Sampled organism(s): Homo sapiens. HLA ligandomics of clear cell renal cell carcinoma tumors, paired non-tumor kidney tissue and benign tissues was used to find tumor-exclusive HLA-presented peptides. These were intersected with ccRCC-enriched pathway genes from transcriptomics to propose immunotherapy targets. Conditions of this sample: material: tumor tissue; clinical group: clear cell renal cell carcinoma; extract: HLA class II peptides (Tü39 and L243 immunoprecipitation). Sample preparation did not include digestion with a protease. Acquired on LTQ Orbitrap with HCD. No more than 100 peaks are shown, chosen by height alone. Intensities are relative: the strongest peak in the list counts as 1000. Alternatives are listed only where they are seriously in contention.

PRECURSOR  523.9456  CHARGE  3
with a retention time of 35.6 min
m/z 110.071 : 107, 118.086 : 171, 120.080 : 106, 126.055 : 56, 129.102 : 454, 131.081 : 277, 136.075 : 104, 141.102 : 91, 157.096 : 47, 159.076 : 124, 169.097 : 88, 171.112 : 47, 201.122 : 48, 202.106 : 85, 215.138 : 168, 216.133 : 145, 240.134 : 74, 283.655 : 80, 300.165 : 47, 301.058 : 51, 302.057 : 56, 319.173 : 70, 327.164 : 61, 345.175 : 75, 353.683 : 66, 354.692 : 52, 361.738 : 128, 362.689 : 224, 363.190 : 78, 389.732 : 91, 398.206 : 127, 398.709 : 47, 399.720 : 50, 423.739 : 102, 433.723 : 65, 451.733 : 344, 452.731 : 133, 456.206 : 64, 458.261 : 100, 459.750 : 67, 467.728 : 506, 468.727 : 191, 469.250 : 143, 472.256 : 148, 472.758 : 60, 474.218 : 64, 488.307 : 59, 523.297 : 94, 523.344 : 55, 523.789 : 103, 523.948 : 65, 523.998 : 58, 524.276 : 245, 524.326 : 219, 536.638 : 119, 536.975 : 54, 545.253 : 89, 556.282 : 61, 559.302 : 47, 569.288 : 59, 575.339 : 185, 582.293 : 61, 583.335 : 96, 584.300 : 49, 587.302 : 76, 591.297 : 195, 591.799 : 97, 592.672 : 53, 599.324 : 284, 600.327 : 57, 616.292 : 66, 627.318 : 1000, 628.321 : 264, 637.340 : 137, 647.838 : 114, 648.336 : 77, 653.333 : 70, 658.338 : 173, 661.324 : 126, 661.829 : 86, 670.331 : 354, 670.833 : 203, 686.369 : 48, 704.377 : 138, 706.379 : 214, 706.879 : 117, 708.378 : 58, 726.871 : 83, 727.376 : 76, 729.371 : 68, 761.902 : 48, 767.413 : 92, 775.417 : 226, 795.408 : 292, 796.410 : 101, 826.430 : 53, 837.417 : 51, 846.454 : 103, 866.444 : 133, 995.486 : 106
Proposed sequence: SAPRSGAPAAESKEIV [0.99]
Mods: none; Intensity explained: 54%; Backbone bonds with an ion: 10 of 15; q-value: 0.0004; Taxon: Homo sapiens; Precursor neutral mass: 1568.815 Da; Order not fixed by the main ion series: S1-A2, P3-G6, K13-E14
Labelled peaks:
118.086  y1
131.081  a2
141.102  AP-CO internal
159.076  b2
169.097  AP internal
216.133  SK internal
240.134  APA internal
327.164  ESK-H2O internal
345.175  ESK internal
353.683  b8-H2O^2
362.689  b8^2
363.190  b8^2 isotope
398.206  b9^2
398.709  b9^2 isotope
433.723  b10^2
456.206  PAAES internal
458.261  SKEI internal
469.250  PRSGA internal
472.256  y9^2
472.758  y9^2 isotope
474.218  ESKE internal
488.307  y4
523.948  p^3
556.282  b6
575.339  y5
584.300  PAAESK internal
599.324  a7
600.327  a7 isotope
627.318  b7
628.321  b7 isotope
661.324  b14-H2O^2
661.829  b14-H2O^2 isotope
670.331  b14^2
670.833  b14^2 isotope
686.369  y6-H2O
704.377  y6
706.379  y14^2
706.879  y14^2 isotope
726.871  b15^2
727.376  b15^2 isotope
767.413  a9
775.417  y7
795.408  b9
796.410  b9 isotope
846.454  y8
866.444  b10
995.486  b11